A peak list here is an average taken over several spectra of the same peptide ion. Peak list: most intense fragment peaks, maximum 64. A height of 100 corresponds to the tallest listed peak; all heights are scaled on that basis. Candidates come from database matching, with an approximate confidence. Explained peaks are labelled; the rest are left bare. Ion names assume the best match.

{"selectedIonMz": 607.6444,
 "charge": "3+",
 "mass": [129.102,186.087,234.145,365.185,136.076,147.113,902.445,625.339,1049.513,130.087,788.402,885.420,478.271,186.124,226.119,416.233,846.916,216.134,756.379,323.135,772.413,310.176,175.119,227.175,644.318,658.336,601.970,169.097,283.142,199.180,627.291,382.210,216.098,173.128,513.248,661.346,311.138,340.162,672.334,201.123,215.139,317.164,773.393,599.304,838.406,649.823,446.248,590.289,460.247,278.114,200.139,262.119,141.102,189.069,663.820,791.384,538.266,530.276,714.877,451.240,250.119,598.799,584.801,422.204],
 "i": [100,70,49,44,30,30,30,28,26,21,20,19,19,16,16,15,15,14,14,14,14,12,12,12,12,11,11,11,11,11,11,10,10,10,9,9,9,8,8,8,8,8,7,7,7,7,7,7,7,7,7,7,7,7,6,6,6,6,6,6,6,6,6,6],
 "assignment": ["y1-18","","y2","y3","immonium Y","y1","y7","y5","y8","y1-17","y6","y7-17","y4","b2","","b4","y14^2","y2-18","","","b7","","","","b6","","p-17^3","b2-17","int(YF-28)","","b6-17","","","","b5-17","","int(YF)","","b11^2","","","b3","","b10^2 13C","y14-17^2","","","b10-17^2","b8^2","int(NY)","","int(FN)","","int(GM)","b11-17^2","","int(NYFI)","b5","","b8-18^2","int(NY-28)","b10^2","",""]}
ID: KGMVNNKFNYFIMSK - firm
PTMs: none
Calculated monoisotopic mass: 1819.9113 Da
Share of listed intensity explained: 69%
Protein: Phosphoribosylaminoimidazole-succinocarboxamide synthase (purC, P0A7D7)
Protein's organism: Escherichia coli

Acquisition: Derived from Escherichia coli. The technique used to fragment the peptides was HCD.